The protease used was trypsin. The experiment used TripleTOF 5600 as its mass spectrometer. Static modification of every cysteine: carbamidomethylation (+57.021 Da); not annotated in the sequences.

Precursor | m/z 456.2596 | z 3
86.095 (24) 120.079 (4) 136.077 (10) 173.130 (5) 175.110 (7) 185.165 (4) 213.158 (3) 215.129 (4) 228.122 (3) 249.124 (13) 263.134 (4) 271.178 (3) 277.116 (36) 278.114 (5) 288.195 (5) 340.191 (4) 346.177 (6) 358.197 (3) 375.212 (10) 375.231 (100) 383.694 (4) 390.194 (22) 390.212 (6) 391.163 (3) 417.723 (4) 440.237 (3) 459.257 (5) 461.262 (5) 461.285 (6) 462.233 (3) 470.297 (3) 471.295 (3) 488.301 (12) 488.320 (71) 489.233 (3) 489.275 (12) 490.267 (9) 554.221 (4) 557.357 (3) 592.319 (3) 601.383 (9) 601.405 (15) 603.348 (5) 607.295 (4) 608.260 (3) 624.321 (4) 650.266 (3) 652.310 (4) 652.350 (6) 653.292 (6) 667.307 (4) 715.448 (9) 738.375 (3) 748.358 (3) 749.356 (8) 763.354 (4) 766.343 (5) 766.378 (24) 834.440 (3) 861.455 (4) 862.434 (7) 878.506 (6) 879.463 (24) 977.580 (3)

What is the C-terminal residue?
Arginine [R].

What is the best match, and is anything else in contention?
FEIVYNLLSLR 0.99

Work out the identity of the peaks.
y4 (488.320), y5 (601.405), y6 (715.448), y7 (878.506), y8 (977.580), b2 (277.116), b4 (489.275), b6 (766.378), b7 (879.463), y2-NH3 (271.178), y4-NH3 (471.295), b6-NH3 (749.356), b7-H2O (861.455), b7-NH3 (862.434), a2 (249.124), YN internal (278.114), IVYN internal (490.267), L/I immonium (86.095), F immonium (120.079), Y immonium (136.077)

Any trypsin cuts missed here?
Missed cleavages: none.

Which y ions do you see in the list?
y4, y5, y6, y7 and y8.

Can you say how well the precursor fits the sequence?
That is an error of -6.3 ppm, since the calculated m/z is 456.2625.